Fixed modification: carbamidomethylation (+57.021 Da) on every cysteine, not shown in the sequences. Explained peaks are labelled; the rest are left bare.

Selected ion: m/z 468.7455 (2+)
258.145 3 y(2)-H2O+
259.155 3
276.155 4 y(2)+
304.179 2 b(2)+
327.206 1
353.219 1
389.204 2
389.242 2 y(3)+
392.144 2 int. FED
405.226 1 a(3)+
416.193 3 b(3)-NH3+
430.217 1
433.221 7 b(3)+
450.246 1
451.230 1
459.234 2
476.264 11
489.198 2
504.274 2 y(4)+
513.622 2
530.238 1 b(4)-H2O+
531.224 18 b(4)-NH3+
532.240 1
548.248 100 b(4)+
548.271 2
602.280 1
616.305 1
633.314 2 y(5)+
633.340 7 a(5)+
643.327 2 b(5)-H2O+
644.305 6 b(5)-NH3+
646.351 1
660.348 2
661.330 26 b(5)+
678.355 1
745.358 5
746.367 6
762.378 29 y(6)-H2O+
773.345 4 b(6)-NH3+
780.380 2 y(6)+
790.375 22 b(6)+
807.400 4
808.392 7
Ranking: {"RFEDLEK": 0.95}
Mods: none
Molecular formula: C41H65N11O14
Precursor error: +5.5 ppm
Bonds covered: 6 of 6
Order taken from the database: none

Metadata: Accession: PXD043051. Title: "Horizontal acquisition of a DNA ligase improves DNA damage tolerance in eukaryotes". The sample is from Adineta vaga. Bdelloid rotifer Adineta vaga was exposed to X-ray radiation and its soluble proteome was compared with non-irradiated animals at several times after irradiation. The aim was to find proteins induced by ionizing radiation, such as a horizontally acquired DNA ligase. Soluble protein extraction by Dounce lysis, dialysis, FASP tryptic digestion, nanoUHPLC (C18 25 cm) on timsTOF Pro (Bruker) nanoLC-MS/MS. Experimental condition: material: whole animal soluble protein extract. The proteins underwent trypsin digestion. Instrument = timsTOF Pro.